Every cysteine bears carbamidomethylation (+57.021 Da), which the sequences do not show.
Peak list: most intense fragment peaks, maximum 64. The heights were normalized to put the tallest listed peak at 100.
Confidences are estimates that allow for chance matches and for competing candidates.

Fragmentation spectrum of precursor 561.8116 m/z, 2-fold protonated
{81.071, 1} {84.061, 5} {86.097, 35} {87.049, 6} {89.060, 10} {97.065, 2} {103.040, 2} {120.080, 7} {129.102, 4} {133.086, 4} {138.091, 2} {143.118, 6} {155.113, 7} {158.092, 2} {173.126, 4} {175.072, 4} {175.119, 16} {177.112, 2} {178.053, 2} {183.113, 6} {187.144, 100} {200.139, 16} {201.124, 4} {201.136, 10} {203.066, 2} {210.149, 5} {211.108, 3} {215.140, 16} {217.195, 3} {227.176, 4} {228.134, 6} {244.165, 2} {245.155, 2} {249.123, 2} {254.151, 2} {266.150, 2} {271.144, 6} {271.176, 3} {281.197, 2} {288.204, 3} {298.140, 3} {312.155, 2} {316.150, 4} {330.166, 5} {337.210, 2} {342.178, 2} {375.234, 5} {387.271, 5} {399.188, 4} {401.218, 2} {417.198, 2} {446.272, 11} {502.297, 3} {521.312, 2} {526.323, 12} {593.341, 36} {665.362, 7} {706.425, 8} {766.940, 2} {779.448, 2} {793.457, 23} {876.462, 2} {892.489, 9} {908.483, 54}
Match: TLDSLFASIR - 0.99
Explained intensity: 67%; Bond coverage: 8 of 9; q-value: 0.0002; Protein match: Uncharacterized protein (LOC112282391, A0A7I4DUK5); Observed mass: 1121.609 Da
Peak assignments: 175.12 = y1 | 288.20 = y2 | 375.23 = y3 | 446.27 = y4 | 593.34 = y5 | 706.43 = y6 | 793.46 = y7 | 908.48 = y8 | 215.14 = b2 | 330.17 = b3 | 417.20 = b4 | 158.09 = y1-NH3 | 271.18 = y2-NH3 | 312.16 = b3-H2O | 399.19 = b4-H2O | 187.14 = a2 | 175.07 = internal DS-CO | 183.11 = internal SL-H2O | 201.12 = internal SL | 203.07 = internal DS | 298.14 = internal LDS-H2O | 316.15 = internal LDS | 86.10 = imm L/I | 120.08 = imm F
Probable second peptide in the scan: NLNLYDVLR, charge 2, m/z 560.31; its peaks: 228.13 = b2 | 342.18 = b3 | 387.27 = y3 | 502.30 = y4 | 665.36 = y5 | 892.49 = y7

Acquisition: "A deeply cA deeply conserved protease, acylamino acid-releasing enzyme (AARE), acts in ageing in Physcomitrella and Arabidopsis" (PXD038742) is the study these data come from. The protein sample was treated with trypsin for digestion. The instrument was Q Exactive.